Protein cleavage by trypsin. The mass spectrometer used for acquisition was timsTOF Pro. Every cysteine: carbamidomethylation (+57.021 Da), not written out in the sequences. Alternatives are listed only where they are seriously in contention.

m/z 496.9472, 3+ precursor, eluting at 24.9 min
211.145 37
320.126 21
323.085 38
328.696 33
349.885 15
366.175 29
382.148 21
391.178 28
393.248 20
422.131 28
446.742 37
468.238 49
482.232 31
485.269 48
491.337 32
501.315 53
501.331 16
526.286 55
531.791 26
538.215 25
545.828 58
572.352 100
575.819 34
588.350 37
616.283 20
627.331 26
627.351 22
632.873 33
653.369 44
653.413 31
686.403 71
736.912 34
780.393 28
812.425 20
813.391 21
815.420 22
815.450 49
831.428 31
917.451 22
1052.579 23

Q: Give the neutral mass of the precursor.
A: It comes to 1487.820 Da, via (m/z − 1.00728) × 3.

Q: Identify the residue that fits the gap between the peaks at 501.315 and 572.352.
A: Gap: 71.037 | Match: alanine (A) | Residue mass: 71.037

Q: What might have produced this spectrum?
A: QPLVVHENANVLR
Posterior probability: 99%
Lower-ranked matches: nothing close

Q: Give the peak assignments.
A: 501.32: y4, 572.35: y5, 686.40: y6, 526.29: y9 2+, 575.82: y10 2+, 468.24: y8-NH3 2+, 328.70: b6-H2O 2+, 366.18: internal VHE

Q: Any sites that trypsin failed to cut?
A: None were missed.